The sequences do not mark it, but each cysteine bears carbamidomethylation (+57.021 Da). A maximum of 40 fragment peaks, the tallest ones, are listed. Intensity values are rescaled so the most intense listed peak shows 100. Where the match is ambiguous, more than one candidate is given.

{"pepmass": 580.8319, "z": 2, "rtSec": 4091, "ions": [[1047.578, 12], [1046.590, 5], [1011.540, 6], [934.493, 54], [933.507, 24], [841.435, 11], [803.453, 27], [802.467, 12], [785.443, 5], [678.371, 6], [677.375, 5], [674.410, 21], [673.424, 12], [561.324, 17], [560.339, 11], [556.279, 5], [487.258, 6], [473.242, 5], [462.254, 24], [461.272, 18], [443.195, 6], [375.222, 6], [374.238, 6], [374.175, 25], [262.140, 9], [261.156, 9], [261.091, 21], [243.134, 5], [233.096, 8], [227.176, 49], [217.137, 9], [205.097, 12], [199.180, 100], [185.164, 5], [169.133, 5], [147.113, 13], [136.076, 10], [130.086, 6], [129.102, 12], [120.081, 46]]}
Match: LLMELVSLN(+0.98)K, 95%
PTMs: deamidation on N9 | Elemental formula: C52H93N11O16S | Explained intensity: 66% | Cleavages seen: 9 of 9 | Protein match: 2-hydroxyacyl-CoA dehydratase (GQ588_12615, A0A857DJ96) | Neutral mass: 1159.649 Da | Order not fixed by the main ion series: none
Fragment annotation:
147.113 y1
262.140 y2
375.222 y3
462.254 y4
561.324 y5
674.410 y6
803.453 y7
934.493 y8
1047.578 y9
227.176 b2
487.258 b4
129.102 y1-H2O
130.086 y1-NH3
785.443 y7-H2O
199.180 a2
233.096 internal ME-CO
243.134 internal EL
261.091 internal ME
374.175 internal LME
473.242 internal MELV

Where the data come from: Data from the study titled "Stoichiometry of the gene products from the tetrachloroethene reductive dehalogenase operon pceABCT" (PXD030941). Sampled organism(s): Dehalobacter restrictus. For digestion, trypsin was used. Instrument: Orbitrap Exploris 480; fragmentation: HCD.